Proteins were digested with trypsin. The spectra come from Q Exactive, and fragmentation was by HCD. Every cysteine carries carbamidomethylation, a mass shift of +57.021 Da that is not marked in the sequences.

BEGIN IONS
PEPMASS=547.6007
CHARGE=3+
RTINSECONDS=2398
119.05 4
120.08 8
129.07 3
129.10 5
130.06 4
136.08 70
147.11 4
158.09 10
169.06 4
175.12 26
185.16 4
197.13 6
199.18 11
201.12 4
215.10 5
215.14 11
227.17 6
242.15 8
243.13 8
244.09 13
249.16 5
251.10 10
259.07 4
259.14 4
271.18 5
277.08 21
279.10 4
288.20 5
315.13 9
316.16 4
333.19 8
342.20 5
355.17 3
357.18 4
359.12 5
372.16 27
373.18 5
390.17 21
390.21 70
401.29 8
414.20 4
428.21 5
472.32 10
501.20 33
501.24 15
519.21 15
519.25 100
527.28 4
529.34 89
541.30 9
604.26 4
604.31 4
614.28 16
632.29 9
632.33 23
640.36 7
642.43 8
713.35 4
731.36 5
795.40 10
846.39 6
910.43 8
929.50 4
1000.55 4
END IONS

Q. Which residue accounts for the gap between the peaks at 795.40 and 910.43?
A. Peak-to-peak difference 115.03; matches aspartate (D), residue mass 115.03.

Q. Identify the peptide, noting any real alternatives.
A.
  EIM[+15.9949]ELVDYLEGGTR, probability 99%

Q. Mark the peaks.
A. {"immonium Y": 136.08, "y1-NH3": 158.09, "y1": 175.12, "internal VD": 215.10, "a2": 215.14, "b2": 243.13, "internal EGG": 244.09, "internal DY-CO": 251.10, "internal M[+15.9949]E-H2O": 259.07, "y2-NH3": 259.14, "internal M[+15.9949]E": 277.08, "internal DY": 279.10, "y3-NH3": 316.16, "y3": 333.19, "internal LEGG": 357.18, "b3-H2O": 372.16, "y4-NH3": 373.18, "b3": 390.17, "y4": 390.21, "b4-H2O": 501.20, "y5-H2O": 501.24, "b4": 519.21, "y5": 519.25, "b5-H2O": 614.28, "b5": 632.29, "y6": 632.33, "b6-H2O": 713.35, "b6": 731.36, "y7": 795.40, "b7": 846.39, "y8": 910.43}
Further peaks fit a co-eluting peptide: LLDQAVAGDNIGALLR, 3+, precursor 546.98. Ions: b2 227.17, y2 288.20, b3 342.20, y3 401.29, y4 472.32, y5 529.34, b5 541.30, b6 640.36, y6 642.43